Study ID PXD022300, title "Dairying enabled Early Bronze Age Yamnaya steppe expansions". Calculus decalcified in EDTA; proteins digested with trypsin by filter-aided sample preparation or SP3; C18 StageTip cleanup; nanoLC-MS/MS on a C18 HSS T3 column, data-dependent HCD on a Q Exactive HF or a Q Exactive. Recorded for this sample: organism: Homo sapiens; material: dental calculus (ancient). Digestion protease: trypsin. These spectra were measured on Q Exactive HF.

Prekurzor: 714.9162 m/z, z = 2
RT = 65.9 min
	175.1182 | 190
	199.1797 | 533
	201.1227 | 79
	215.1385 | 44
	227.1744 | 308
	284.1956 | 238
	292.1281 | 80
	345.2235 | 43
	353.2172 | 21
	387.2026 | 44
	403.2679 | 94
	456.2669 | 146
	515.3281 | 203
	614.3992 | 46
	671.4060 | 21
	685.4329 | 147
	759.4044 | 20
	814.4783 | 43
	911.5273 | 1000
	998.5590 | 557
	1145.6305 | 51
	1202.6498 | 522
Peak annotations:
- y1, 175.12
- y3, 345.22
- y5, 515.33
- y6, 614.40
- y7, 685.43
- y8, 814.48
- y9, 911.53
- y9++, 456.27
- y10, 998.56
- y11, 1145.63
- y12, 1202.65
- b2, 227.17
- b3, 284.20
- a2, 199.18
- internal-GFS, 292.13
Match: LLGFSPEAVGIAVR (99%)
Modified residues: none
Chemical formula: C66H109N17O18
Calculated mass: 1427.8136 Da
Intensity explained: 93%
Order not fixed by the main ion series: G10-I11, A12-V13